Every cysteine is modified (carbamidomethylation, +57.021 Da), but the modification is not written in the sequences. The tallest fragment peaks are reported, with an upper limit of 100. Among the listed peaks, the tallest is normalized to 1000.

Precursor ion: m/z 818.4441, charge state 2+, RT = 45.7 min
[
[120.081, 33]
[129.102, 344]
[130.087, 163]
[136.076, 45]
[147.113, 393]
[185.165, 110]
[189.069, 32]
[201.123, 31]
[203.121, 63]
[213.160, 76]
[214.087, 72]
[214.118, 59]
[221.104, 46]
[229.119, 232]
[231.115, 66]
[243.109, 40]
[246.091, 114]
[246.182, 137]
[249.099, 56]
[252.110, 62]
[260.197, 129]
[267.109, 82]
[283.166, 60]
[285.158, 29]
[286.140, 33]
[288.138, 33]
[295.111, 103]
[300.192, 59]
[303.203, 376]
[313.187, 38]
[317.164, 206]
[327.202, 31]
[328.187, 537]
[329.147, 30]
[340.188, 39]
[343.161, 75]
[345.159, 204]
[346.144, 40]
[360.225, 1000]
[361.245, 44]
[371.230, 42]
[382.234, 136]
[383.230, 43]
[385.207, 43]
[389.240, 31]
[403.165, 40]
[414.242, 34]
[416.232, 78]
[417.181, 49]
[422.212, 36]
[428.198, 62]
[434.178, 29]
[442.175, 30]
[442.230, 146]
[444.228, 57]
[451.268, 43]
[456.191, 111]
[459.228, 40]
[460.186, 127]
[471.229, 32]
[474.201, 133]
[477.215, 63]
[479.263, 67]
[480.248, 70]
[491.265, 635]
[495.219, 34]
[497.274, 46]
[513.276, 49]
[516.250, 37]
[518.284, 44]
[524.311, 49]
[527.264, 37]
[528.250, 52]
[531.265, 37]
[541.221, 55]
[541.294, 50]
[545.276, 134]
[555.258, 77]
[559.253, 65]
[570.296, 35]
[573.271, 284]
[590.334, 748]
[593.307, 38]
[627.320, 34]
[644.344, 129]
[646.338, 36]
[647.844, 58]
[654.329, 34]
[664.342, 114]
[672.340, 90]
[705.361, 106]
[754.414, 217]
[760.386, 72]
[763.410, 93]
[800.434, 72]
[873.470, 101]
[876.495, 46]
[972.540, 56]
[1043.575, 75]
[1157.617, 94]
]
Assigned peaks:
m/z 129.10: y1-H2O
m/z 130.09: y1-NH3
m/z 147.11: y1
m/z 185.17: a2
m/z 213.16: b2
m/z 260.20: y2
m/z 371.23: y3-H2O
m/z 389.24: y3
m/z 451.27: a4
m/z 479.26: b4
m/z 518.28: y4
m/z 593.31: b5
m/z 646.34: y5
m/z 647.84: y11++
m/z 664.34: b6
m/z 760.39: y6
m/z 763.41: b7
m/z 873.47: y7
m/z 876.50: b8
m/z 972.54: y8
m/z 1043.58: y9
m/z 1157.62: y10
Call: VLEHNAVLNQEELK 90%
Formula: C71H118N20O24
Neutral mass: 1634.874 Da

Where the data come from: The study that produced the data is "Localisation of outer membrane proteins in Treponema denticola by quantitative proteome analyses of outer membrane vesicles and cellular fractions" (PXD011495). The biological source of the sample is Treponema denticola ATCC 35405. Recorded for this sample: strain: ATCC 35405. Peptides were produced with trypsin as the protease. Fragment spectra were generated by HCD and measured on Q Exactive.